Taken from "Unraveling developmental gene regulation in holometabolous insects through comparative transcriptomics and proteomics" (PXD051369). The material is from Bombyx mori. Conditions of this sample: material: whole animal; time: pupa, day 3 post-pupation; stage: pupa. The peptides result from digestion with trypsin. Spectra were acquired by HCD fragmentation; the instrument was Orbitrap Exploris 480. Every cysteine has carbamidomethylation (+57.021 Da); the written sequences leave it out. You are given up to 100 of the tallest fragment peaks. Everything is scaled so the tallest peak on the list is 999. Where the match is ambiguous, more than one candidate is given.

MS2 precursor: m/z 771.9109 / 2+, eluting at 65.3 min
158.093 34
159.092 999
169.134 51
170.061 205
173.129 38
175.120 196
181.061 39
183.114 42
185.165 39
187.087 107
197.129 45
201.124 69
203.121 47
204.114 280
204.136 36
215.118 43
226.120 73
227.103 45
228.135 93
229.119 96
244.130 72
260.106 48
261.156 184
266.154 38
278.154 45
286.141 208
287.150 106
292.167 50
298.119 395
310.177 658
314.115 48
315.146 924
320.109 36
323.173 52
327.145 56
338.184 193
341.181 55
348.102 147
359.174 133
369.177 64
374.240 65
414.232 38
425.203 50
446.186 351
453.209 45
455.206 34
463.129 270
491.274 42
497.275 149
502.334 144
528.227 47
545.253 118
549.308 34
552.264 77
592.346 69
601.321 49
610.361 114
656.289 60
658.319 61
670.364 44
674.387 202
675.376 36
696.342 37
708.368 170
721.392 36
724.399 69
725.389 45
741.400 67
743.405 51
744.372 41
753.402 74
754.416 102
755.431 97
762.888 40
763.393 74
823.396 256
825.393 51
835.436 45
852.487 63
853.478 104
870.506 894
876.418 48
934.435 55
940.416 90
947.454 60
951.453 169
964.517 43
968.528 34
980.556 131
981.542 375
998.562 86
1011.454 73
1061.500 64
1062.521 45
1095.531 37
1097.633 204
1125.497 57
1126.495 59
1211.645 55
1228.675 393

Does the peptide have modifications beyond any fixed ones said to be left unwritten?
Nope.

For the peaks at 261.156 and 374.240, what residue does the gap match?
For a gap of 113.084, the match is leucine or isoleucine (L/I), with residue mass 113.084.

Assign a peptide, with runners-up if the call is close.
WQMVQPVGDKLNK (near certain, 99%)

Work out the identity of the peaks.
{"159.092": "imm(W)", "169.134": "int. PV-CO", "197.129": "int. PV", "226.120": "int. QP", "228.135": "int. VQ", "244.130": "y2-NH3", "260.106": "int. QM", "261.156": "y2", "287.150": "a2", "298.119": "b2-NH3", "315.146": "b2", "359.174": "int. QMV", "369.177": "int. PVGD", "374.240": "y3", "414.232": "int. GDKL", "446.186": "b3", "491.274": "y9-NH3^2", "497.275": "int. PVGDK", "502.334": "y4", "528.227": "b4-NH3", "545.253": "b4", "610.361": "int. PVGDKL", "656.289": "b5-NH3", "674.387": "y6", "763.393": "parent-NH3^2", "853.478": "y8-NH3", "870.506": "y8", "980.556": "y9-H2O", "981.542": "y9-NH3", "998.562": "y9", "1097.633": "y10", "1211.645": "y11-NH3", "1228.675": "y11"}

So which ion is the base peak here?
m/z 159.092 is labelled imm(W), which refers to the immonium ion of tryptophan.

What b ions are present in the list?
b2, b3 and b4.

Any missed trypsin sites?
missed=1; after K10.